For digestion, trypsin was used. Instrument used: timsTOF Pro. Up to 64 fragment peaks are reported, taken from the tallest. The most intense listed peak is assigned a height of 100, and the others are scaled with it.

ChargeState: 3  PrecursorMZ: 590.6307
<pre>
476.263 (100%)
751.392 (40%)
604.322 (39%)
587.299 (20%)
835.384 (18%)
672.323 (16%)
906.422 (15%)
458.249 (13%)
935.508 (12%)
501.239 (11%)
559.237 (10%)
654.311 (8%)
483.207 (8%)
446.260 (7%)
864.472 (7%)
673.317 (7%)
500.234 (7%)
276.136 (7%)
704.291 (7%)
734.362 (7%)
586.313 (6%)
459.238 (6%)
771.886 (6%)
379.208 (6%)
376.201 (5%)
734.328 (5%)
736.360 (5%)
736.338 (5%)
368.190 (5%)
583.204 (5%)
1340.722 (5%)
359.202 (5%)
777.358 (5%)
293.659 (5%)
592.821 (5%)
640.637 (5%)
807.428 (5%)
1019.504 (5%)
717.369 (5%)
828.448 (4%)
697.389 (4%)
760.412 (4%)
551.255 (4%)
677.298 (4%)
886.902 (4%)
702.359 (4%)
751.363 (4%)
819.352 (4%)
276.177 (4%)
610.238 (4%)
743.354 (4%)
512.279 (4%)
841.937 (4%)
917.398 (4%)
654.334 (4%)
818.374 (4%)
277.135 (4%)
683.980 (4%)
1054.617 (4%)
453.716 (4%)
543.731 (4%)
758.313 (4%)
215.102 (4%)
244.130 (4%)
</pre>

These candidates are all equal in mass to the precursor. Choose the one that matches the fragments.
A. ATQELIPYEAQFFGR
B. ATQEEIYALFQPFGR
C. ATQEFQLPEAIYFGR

B, namely ATQEEIYALFQPFGR.

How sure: firm, 99%
Peak identities: y3 379.208, y4 476.263, y5 604.322, y6 751.392, y6^2+ 376.201, y7 864.472, y8 935.508, y11 1340.722, b5 559.237, b6 672.323, b7 835.384, b8 906.422, b9 1019.504, y4-H2O 458.249, y4-NH3 459.238, y5-NH3 587.299, y6-NH3 734.362, b6-H2O 654.311, int FQ 276.136, int QEEI 500.234